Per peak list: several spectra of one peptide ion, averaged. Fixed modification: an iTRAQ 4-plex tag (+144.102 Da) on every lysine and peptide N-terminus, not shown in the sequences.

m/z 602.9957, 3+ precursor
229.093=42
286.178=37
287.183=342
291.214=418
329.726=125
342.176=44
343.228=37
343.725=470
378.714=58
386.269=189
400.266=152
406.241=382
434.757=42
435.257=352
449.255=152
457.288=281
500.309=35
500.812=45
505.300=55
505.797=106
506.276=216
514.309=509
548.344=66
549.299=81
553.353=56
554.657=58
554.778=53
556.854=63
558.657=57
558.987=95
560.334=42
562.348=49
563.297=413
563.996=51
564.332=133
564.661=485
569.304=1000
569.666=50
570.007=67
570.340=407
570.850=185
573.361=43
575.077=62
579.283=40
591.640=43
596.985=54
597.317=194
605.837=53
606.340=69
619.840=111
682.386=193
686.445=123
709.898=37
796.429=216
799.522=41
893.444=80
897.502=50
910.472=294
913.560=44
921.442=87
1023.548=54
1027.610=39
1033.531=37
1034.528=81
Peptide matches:
1. KSS(ph)IINNLYDK	0.80
2. KS(ph)SIINNLYDK	0.20
Fragment ions for the leading candidate: 291.214 [y1], 406.241 [y2], 569.304 [y3], 682.386 [y4], 796.429 [y5], 910.472 [y6], 1023.548 [y7], 897.502 [b5], 449.255 [b5 2+], 506.276 [b6 2+], 563.297 [b7 2+], 619.840 [b8 2+], 893.444 [y6-NH3], 573.361 [b3-H3PO4], 287.183 [b3-H3PO4 2+], 686.445 [b4-H3PO4], 343.725 [b4-H3PO4 2+], 799.522 [b5-H3PO4], 400.266 [b5-H3PO4 2+], 913.560 [b6-H3PO4], 457.288 [b6-H3PO4 2+], 1027.610 [b7-H3PO4], 514.309 [b7-H3PO4 2+], 554.778 [b7-NH3 2+], 570.850 [b8-H3PO4 2+], 709.898 [b10-H3PO4 2+], 570.340 [prec-H3PO4 3+], 596.985 [prec-H2O 3+], 597.317 [prec-NH3 3+], 229.093 [internal NN], 342.176 [internal INN]

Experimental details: Source organism: Plasmodium falciparum. Fragmentation was carried out by HCD.